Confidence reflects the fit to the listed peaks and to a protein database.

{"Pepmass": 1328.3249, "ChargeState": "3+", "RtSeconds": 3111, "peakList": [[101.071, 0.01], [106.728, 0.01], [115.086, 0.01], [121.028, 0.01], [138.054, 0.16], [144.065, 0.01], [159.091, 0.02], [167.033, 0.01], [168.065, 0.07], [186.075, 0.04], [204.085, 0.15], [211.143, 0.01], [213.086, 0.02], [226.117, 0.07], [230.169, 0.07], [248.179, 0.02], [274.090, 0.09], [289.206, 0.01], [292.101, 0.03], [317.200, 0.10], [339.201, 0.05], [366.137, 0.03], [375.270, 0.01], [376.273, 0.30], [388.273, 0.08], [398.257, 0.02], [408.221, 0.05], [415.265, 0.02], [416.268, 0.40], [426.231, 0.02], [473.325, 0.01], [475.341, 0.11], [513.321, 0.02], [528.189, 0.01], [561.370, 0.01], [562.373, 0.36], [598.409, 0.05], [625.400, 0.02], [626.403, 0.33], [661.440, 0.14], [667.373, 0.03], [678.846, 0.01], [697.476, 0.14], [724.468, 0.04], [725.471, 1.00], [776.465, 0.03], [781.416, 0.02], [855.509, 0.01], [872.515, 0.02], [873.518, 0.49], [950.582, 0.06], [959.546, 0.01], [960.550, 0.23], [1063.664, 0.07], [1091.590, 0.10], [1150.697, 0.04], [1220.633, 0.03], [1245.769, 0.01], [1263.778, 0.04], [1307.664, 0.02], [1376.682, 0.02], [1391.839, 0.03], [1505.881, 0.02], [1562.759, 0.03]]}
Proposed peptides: {"[TMT6plex]-SVPLVPQLSLQNSQTSNANDWS[Phospho]SEMSPDVSVK[TMT6plex]": 0.70, "[TMT6plex]-SVPLVPQLSLQNS[Phospho]QTSNANDWSSEMSPDVSVK[TMT6plex]": 0.10, "[TMT6plex]-SVPLVPQLSLQNSQTS[Phospho]NANDWSSEMSPDVSVK[TMT6plex]": 0.10}
Protein: Vitellogenin 6 precursor (vtg6, A0A8M1NG90)
Protein positions: 941-972
Neutral mass: 3981.953 Da
Assigned peaks (top candidate):
* 725.471 = b5
* 873.518 = y6
* 416.268 = b2
* 562.373 = y3
* 626.403 = b4
* 376.273 = y1
* 960.550 = y7
* 661.440 = y4
* 697.476 = a5
* 475.341 = y2
* 317.200 = b1
* 1091.590 = y8
* 388.273 = a2
* 1063.664 = b8
* 226.117 = int PQ
* 230.169 = tag ion
* 950.582 = b7
* 598.409 = a4
* 339.201 = int PQL
* 1263.778 = b10
* 1150.697 = b9
* 1391.839 = b11
* 667.373 = int PQLSLQ
* 1220.633 = y9
* 776.465 = y5
* 1562.759 = y12-H3PO4
* 1376.682 = y11-H3PO4
* 1307.664 = y10
* 398.257 = b2-H2O
* 426.231 = int PQLS
* 213.086 = int PD
* 1505.881 = b12
* 159.091 = immonium W
* 513.321 = b3
* 289.206 = a1
* 1245.769 = b10-H2O
* 211.143 = int PL
* 855.509 = y6-H2O
* 101.071 = immonium Q

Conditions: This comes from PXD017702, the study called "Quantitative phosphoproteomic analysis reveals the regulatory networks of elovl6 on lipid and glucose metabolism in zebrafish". Material from Danio rerio was analysed. Sample conditions: material: liver; extract: IMAC phosphopeptide enrichment; tmt mix: wild type and elovl6 knockout livers. Proteolysis: trypsin. Note that the data were acquired on Q Exactive Plus with HCD fragmentation.